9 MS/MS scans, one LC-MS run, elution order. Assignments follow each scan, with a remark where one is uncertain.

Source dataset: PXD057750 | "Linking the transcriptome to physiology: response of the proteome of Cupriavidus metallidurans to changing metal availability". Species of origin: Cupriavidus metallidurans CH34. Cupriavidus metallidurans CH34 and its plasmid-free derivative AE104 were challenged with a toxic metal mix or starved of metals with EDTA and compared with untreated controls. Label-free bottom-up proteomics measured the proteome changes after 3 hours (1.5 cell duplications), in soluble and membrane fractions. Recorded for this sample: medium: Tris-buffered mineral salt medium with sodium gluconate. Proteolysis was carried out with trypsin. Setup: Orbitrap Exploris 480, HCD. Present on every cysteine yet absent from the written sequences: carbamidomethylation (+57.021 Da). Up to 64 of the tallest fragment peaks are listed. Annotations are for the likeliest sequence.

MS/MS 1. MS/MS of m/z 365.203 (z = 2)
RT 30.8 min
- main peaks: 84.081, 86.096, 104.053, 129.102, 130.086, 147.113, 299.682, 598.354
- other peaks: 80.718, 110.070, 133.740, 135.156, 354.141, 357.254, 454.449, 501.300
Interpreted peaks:
147.113,y1 +K
357.254,y3 +PL
501.300,y5 +SG
598.354,y6 +P
299.682,y6 2+
129.102,y1-H2O
130.086,y1-NH3
84.081,immonium K-NH3
86.096,immonium L/I
104.053,immonium M
ID: MPSGPLK [moderate]

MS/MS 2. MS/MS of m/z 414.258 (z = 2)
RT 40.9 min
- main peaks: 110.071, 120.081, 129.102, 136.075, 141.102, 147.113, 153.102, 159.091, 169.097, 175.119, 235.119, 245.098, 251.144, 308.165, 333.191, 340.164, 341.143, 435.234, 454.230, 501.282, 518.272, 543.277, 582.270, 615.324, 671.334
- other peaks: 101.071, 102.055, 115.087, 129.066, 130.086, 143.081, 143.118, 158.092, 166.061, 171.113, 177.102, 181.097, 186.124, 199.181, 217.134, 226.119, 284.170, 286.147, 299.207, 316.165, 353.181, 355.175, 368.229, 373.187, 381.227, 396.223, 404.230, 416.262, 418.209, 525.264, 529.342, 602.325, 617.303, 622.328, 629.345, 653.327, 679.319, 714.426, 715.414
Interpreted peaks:
175.119,y1 +R
416.262,y3 +LQ
529.342,y4 +L
714.426,y6 +GQ
171.113,b2 +LG
158.092,y1-NH3
153.102,b2-H2O
143.118,a2
101.071,immonium Q
ID: LGQLLQR [moderate]

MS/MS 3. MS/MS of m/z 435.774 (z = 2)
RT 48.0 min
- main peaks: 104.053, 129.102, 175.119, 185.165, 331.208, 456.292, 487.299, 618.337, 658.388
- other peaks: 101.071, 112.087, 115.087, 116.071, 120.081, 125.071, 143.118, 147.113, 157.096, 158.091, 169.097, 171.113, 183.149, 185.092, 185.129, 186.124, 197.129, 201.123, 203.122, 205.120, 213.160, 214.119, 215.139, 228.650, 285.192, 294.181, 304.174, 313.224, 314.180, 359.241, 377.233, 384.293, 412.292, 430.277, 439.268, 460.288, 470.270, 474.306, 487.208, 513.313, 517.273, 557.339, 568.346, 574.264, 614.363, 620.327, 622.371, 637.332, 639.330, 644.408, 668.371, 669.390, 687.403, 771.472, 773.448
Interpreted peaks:
175.119,y1 +R
359.241,y3 +AL
456.292,y4 +P
228.650,y4 2+
557.339,y5 +T
658.388,y6 +T
771.472,y7 +L
213.160,b2 +VL
158.091,y1-NH3
439.268,y4-NH3
377.233,y7-H2O 2+
185.165,a2
112.087,immonium R-NH3
ID: VLTTPALR [strong]
Molecular formula: C39H71N11O11
Protein: Tyrosine aminotransferase, tyrosine-repressible, PLP-dependent (tyrB, Q1LDI7)

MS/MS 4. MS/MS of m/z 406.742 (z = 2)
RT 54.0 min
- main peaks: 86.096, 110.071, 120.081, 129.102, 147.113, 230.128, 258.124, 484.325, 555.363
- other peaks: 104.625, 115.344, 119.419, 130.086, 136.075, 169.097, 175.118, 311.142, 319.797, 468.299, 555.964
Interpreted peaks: -
ID: no confident match

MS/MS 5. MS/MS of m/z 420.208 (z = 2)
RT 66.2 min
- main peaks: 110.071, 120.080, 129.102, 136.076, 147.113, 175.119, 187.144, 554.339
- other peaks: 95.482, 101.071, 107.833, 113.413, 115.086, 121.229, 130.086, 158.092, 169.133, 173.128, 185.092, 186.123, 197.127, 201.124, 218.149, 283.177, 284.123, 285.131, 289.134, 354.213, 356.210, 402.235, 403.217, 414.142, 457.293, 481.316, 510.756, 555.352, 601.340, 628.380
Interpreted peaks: -
ID: unassigned

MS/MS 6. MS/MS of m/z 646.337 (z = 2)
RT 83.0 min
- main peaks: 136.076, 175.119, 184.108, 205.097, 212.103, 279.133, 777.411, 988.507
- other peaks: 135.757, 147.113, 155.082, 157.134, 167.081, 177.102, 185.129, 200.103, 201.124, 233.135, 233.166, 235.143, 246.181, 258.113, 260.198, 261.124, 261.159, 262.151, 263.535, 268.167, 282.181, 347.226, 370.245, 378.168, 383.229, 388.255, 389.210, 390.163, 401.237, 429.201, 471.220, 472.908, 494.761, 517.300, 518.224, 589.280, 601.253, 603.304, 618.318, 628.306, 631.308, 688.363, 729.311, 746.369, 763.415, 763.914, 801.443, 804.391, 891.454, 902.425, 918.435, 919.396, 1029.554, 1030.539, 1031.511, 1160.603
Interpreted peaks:
147.113,y1 +K
260.198,y2 +L
388.255,y3 +Q
517.300,y4 +E
777.411,y6 +PY
389.210,y6 2+
891.454,y7 +N
988.507,y8 +P
494.761,y8 2+
205.097,b2 +FG
370.245,y3-H2O
177.102,a2
390.163,int PYE
518.224,int PYEQ
631.308,int PYEQL
136.076,immonium Y
ID: FGVPNPYEQLK [very strong]
Molecular formula: C61H90N14O17
Protein: Adenylosuccinate lyase (purB, Q1LJ47)

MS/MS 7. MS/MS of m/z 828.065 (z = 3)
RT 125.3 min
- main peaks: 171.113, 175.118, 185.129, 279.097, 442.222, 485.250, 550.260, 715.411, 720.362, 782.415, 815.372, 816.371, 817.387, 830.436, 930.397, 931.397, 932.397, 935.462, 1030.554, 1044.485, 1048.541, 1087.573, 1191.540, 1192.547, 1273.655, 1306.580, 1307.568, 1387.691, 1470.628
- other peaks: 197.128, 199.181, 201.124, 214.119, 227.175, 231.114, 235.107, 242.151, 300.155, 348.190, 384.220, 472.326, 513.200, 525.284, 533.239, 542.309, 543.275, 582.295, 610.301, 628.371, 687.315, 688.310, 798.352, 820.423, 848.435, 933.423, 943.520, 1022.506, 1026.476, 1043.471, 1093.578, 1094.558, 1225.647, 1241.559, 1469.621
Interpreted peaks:
175.118,y1 +R
550.260,y4 +PYD
720.362,y6 +GL
848.435,y7 +Q
935.462,y8 +S
1048.541,y9 +L
171.113,b2 +AV
300.155,b3 +E
442.222,b5 +AA
533.239,y4-NH3
242.151,int AAV
ID: AVEAAVFENDSGMILSQGLPYDR [strong]
Molecular formula: C108H168N28O37S
Protein: Cyanophycin synthetase (cphA2, Q1LQI6)
Probably co-isolated: ALYDFLDQSDFYR, charge 2, m/z 826.88; its peaks: b2 185.129, b3 348.190, y3 485.250, y6 815.372, y7 930.397, y8 1043.471

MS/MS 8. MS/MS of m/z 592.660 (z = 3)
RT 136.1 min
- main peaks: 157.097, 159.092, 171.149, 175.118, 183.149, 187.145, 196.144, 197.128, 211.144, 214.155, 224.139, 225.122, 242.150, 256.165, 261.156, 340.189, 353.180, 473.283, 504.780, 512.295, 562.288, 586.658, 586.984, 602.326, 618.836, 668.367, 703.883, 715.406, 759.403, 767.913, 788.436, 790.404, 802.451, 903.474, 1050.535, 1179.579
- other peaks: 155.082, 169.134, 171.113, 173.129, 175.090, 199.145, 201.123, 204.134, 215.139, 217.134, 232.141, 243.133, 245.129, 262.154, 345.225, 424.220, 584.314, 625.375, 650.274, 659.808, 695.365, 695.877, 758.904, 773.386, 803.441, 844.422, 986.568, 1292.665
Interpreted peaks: -
ID: unidentified
Several fragments fit a peptide of similar m/z: LQFPLEFDYIHLSR, charge 3, m/z 593.32; its peaks: y1 175.118, b2 242.150, y4 512.295, y5 625.375, y6 788.436, y7 903.474, y8 1050.535, y9 1179.579, y10 1292.665

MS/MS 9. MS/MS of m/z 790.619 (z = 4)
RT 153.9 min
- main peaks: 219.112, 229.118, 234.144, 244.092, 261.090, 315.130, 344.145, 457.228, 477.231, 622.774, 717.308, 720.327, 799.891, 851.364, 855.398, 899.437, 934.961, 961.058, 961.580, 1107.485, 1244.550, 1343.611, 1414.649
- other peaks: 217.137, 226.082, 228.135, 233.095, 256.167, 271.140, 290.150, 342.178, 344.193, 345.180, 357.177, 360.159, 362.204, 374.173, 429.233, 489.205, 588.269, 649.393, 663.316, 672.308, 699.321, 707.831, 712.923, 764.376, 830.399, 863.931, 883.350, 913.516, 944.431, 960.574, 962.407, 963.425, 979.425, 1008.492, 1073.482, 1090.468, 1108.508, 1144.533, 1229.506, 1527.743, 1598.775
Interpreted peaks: -
ID: unidentified